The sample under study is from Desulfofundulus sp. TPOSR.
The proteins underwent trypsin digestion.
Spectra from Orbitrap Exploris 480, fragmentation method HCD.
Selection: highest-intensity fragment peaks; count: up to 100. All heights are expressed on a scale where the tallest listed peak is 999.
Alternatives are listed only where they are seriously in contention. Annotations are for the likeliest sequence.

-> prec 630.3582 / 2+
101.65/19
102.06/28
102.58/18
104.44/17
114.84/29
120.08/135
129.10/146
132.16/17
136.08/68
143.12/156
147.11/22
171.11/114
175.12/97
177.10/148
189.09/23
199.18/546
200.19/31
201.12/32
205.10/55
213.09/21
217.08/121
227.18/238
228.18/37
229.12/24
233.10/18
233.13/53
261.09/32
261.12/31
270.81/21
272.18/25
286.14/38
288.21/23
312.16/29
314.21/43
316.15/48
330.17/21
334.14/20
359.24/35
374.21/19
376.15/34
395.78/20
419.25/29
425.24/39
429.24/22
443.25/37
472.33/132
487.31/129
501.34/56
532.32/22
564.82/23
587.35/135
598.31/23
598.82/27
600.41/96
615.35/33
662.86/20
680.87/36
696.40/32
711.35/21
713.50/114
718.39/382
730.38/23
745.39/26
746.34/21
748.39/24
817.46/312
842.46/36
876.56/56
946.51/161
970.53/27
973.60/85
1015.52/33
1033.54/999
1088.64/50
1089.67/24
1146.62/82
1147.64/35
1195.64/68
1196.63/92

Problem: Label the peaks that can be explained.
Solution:
175.12 → y1 +R
359.24 → y3 +AI
472.33 → y4 +L
587.35 → y5 +D
718.39 → y6 +M
817.46 → y7 +V
946.51 → y8 +E
1033.54 → y9 +S
1146.62 → y10 +L
227.18 → b2 +LL
314.21 → b3 +S
443.25 → b4 +E
1015.52 → y9-H2O
425.24 → b4-H2O
199.18 → a2
189.09 → int. SE-CO
201.12 → int. LS
217.08 → int. SE
229.12 → int. EV
312.16 → int. LSE-H2O
316.15 → int. SEV
330.17 → int. LSE
429.24 → int. LSEV
102.06 → Imm-E

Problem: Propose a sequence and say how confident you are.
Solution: LLSEVMDLAIR
Confidence: confident, 99%
Alternatives: none found

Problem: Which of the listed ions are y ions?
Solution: y1, y3, y4, y5, y6, y7, y8, y9 and y10.

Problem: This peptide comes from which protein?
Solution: Ribonucleoside-triphosphate reductase class III catalytic subunit (SAMN02745219_00654, A0A1M6CET6, Desulfofundulus thermosubterraneus), residues 402 to 412.

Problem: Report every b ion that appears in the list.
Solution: b2, b3 and b4.